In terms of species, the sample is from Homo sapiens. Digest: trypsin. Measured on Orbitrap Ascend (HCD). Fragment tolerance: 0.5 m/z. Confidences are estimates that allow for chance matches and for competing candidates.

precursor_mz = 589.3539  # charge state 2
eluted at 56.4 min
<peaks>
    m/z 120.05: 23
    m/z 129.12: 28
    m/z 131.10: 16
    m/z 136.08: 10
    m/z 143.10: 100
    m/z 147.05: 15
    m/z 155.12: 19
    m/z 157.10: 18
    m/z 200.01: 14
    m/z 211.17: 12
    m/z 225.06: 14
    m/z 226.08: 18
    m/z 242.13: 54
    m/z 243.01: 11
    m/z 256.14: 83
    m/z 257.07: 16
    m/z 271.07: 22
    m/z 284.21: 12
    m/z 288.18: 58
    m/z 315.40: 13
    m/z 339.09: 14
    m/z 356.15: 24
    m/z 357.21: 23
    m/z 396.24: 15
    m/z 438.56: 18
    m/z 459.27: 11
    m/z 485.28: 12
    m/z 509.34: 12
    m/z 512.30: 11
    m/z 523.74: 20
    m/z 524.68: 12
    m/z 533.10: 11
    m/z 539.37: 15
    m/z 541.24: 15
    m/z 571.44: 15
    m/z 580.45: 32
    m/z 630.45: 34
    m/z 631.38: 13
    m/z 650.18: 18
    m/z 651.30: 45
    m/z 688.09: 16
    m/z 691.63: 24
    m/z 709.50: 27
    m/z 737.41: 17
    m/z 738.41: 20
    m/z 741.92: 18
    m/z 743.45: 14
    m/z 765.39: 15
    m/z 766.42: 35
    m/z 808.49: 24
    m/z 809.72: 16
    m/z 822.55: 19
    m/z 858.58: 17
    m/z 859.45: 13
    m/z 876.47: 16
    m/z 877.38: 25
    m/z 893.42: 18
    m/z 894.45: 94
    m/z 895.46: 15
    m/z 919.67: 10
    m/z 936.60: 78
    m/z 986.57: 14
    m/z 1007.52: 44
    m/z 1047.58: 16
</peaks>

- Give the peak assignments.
  * 155.12 = y1 +K[Label:13C(6)15N(2)]
* 396.24 = y3 +LQ
* 509.34 = y4 +L
* 709.50 = y6 +EA
* 822.55 = y7 +L
* 936.60 = y8 +N
* 242.13 = b2 +IQ
* 356.15 = b3 +N
* 1047.58 = y9-NH3
* 225.06 = b2-NH3
* 651.30 = b6-H2O
* 765.39 = b7-NH3

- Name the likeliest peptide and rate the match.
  {"IQNLEALLQK[Label:13C(6)15N(2)]": "99%"}

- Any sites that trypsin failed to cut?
  Zero missed sites.